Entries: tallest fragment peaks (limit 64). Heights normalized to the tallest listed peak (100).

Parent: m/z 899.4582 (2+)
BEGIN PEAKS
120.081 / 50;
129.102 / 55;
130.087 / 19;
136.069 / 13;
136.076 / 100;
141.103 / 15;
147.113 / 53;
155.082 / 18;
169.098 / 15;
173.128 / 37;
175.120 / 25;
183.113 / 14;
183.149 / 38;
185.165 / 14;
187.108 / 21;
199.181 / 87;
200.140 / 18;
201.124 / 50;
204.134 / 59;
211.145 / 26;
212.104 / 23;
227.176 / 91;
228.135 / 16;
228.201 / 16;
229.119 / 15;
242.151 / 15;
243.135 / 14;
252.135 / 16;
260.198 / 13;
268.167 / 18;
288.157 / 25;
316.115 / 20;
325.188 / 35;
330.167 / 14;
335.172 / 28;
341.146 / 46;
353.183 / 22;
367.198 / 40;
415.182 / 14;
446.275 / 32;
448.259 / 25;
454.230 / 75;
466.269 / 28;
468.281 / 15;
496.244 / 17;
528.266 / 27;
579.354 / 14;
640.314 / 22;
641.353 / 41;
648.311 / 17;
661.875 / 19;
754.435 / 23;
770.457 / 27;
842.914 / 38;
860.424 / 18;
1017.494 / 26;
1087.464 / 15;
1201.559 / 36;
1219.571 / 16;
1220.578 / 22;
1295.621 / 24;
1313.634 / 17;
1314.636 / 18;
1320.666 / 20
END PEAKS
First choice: LPGPTLW[+15.9949]ASYSLEYGK
ID confidence: fairly high, 90%
Alternatives: none in contention
Modified residues: oxidation on W7
Elemental formula: C85H124N18O25
Monoisotopic mass: 1796.8985 Da
Mass error: +1.9 ppm
Explained intensity: 39%
Protein match: Adenine phosphoribosyltransferase (APRT, P07741)
Residues: 92-107
Species: Homo sapiens
Order not shown by the fragments: P4-T5, A8-L12
Peak identities: 147.113 y1; 204.134 y2; 367.198 y3; 496.244 y4; 1017.494 y9; 1219.571 y10; 842.914 y15 2+; 211.145 b2; 268.167 b3; 466.269 b5; 579.354 b6; 129.102 y1-H2O; 130.087 y1-NH3; 187.108 y2-NH3; 1201.559 y10-H2O; 1314.636 y11-H2O; 448.259 b5-H2O; 183.149 a2; 252.135 PGP internal; 330.167 SLE internal; 353.183 PGPT internal; 136.076 imm Y; 1220.578 y10 iso1

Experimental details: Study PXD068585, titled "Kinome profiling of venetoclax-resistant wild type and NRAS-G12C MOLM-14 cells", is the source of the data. This one is from Homo sapiens. Conditions of this sample: strain: MOLM-14; material: cells; genotype: NRAS G12C; extract: multiplexed kinase inhibitor bead enrichment. Enzyme used for proteolysis: trypsin. These are HCD spectra acquired on Q Exactive HF.